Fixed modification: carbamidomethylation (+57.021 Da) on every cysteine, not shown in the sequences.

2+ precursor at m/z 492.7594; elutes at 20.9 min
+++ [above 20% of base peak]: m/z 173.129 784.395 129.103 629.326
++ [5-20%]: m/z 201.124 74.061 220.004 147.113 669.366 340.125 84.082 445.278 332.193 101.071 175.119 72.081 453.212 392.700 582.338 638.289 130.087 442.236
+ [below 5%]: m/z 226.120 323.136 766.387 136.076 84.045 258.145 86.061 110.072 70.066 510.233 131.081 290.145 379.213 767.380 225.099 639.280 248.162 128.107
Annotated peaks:
V immonium 72.08
a1+ 74.06
Q-NH3 immonium 84.05
K-NH3 immonium 84.08
Q immonium 101.07
H immonium 110.07
y1-H2O+ 129.10
y1-NH3+ 130.09
y1+ 147.11
a2+ 173.13
b2+ 201.12
SH internal 225.10
y2-NH3+ 258.15
y3+ 332.19
DSH internal 340.13
y7++ 392.70
y8++ 442.24
y4+ 445.28
DSHL internal 453.21
y5+ 582.34
y6+ 669.37
y7-H2O+ 766.39
y7+ 784.40
Best candidate: TVDSHLGQK [almost certain]
Modifications: none
Formula: C41H69N13O15
Matched intensity: 78%
Bond coverage: 7 of 8
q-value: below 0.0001
Protein: Dolichyl-diphosphooligosaccharide--protein glycosyltransferase subunit 2 (OstDelta, Q7K110)
Position in protein: 23-31
Taxon: Drosophila melanogaster

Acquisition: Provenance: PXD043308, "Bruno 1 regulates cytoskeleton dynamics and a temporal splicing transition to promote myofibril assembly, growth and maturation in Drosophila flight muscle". Sample from Drosophila melanogaster. Conditions of this sample: material: flight muscle. Proteins were cut into peptides with trypsin. Mass spectrometer Q Exactive HF, fragmentation HCD.